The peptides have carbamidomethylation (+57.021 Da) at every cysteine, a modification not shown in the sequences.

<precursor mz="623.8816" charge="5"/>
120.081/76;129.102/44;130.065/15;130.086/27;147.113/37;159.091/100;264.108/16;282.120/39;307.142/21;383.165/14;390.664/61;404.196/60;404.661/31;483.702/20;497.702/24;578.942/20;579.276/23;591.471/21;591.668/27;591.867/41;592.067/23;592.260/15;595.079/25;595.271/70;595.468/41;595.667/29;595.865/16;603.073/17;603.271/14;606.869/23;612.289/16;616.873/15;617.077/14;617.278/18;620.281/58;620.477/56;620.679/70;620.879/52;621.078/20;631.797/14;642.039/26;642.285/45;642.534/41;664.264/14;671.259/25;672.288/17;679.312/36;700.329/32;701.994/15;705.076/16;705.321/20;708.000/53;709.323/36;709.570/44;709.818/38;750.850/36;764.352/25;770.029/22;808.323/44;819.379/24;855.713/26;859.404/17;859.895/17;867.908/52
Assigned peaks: 147.113 [y1+], 307.142 [y2+], 404.196 [y3+], 631.797 [y10++], 700.329 [y11++], 750.850 [y12++], 819.379 [y13++], 867.908 [y14++], 578.942 [y14+++], 708.000 [y18+++], 770.029 [y19+++], 282.120 [b3+], 383.165 [b4+], 671.259 [b6+], 808.323 [b7+], 404.661 [b7++], 497.702 [b8++], 855.713 [b22+++], 129.102 [y1-H2O+], 130.086 [y1-NH3+], 859.404 [y14-NH3++], 264.108 [b3-H2O+], 620.281 [precursor-H2O^5], 620.477 [precursor-NH3^5], 120.081 [imm(F)], 159.091 [imm(W)], 579.276 [y14+++ 13C], 620.679 [precursor-NH3^5 13C], 620.879 [precursor-NH3^5 13C2], 621.078 [precursor-NH3^5 13C3]
Interpretation: SGHTCQHWSAQTPHTHNRTPENFPCK
Estimated probability: 0.99
Molecular formula: C131H191N45O41S2
Theoretical neutral mass: 3114.3686 Da
Cleavages seen: 14 of 25
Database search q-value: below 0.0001
Protein: Plasminogen (PLG, P00747)
Protein positions: 292-317

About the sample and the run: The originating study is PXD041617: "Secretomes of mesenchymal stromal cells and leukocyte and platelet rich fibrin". The sample was obtained from Homo sapiens. The sample: material: L-PRF conditioned medium; extract: conditioned medium, 3 kDa ultrafiltration. Proteins were proteolysed with trypsin. Acquisition details: instrument LTQ Orbitrap Elite, fragmentation HCD.